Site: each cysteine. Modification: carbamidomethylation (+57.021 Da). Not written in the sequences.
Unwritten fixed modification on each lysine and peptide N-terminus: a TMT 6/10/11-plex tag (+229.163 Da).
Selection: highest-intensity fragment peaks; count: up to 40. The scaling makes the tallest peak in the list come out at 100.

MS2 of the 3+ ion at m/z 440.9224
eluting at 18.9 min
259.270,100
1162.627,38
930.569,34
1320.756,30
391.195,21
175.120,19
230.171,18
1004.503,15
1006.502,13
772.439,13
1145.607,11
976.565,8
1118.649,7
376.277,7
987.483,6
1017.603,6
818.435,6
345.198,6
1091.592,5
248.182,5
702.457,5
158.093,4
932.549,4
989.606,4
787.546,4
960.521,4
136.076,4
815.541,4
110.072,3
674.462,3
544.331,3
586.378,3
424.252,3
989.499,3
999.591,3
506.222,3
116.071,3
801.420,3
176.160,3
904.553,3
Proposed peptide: DKLDSER
How sure: 99%
PTMs: only the fixed ones
Intensity explained: 40%
Bonds covered: 6 of 6
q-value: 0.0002
Protein match: Cytidylate kinase (cmk, P38493)
Protein positions: 181-187
Protein's organism: Bacillus subtilis
Residues whose order the peaks leave open: none
Annotated peaks: 158.09 (y1-NH3) | 175.12 (y1) | 230.17 (tag ion) | 345.20 (b1) | 391.20 (y3) | 506.22 (y4) | 586.38 (internal KLD) | 674.46 (a2) | 702.46 (b2) | 787.55 (a3) | 815.54 (b3) | 930.57 (b4) | 976.57 (y6) | 989.61 (a5) | 999.59 (b5-H2O) | 1017.60 (b5) | 1320.76 (parent)

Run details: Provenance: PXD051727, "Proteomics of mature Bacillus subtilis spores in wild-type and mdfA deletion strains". Taxon: Bacillus subtilis PY79. The sample: strain: PY79; material: mature spores; extract: high pH reversed-phase peptide fraction; fraction: 1. The sample was digested using trypsin. Mass spectrometer used: Orbitrap Fusion.